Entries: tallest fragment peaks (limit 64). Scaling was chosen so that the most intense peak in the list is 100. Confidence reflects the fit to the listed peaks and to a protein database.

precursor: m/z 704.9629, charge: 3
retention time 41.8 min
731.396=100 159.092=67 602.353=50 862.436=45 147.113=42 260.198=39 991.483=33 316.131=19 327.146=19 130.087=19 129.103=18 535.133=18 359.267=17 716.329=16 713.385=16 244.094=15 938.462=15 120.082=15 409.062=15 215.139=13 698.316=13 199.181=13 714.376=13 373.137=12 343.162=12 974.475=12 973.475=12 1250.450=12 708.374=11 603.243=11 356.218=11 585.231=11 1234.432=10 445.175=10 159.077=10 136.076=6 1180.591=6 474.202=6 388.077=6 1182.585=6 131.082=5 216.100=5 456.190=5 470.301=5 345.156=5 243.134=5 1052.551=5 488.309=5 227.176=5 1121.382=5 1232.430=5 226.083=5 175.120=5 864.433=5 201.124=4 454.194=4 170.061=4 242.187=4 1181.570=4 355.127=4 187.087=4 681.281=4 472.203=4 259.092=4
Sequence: (+43.01)-WEELC(+57.02)NSC(+57.02)EMENEVLK (secure)
Elemental formula: C86H133N23O33S3
From protein: Fatty acid CoA ligase Acsl3 (ACSL3, O95573)
Protein positions: 645-660
Assigned peaks:
731.396=100 [y6+] 159.092=67 [immonium W] 602.353=50 [y5+] 862.436=45 [y7+] 147.113=42 [y1+] 260.198=39 [y2+] 991.483=33 [y8+] 316.131=19 [unknown] 327.146=19 [unknown] 130.087=19 [y1-NH3+] 129.103=18 [y1-H2O+] 535.133=18 [unknown] 359.267=17 [y3+] 716.329=16 [unknown] 713.385=16 [y6-H2O+] 244.094=15 [int EN] 938.462=15 [unknown] 120.082=15 [unknown] 409.062=15 [unknown] 215.139=13 [int EL-CO] 698.316=13 [unknown] 199.181=13 [unknown] 714.376=13 [y6-NH3+] 373.137=12 [int ENE] 343.162=12 [int NEV] 974.475=12 [y8-H2O+ isotope] 973.475=12 [y8-H2O+] 1250.450=12 [unknown] 708.374=11 [unknown] 603.243=11 [unknown] 356.218=11 [unknown] 585.231=11 [unknown] 1234.432=10 [unknown] 445.175=10 [unknown] 159.077=10 [unknown] 136.076=6 [unknown] 1180.591=6 [unknown] 474.202=6 [unknown] 388.077=6 [unknown] 1182.585=6 [unknown] 131.082=5 [unknown] 216.100=5 [int EN-CO] 456.190=5 [unknown] 470.301=5 [y4-H2O+] 345.156=5 [unknown] 243.134=5 [int EL] 1052.551=5 [unknown] 488.309=5 [y4+] 227.176=5 [unknown] 1121.382=5 [unknown] 1232.430=5 [unknown] 226.083=5 [int EN-H2O] 175.120=5 [unknown] 864.433=5 [unknown] 201.124=4 [unknown] 454.194=4 [unknown] 170.061=4 [unknown] 242.187=4 [y2-H2O+] 1181.570=4 [unknown] 355.127=4 [int ENE-H2O] 187.087=4 [unknown] 681.281=4 [unknown] 472.203=4 [int ENEV] 259.092=4 [int EE]
Probably mixed in: LLEITEGSEFLR (2+), giving y1+ 175.120, b2+ 227.176, b3+ 356.218, y6+ 708.374, y8+ 938.462, y10+ 1180.591

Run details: The sample material stems from Homo sapiens. MS2 fragmentation method: HCD.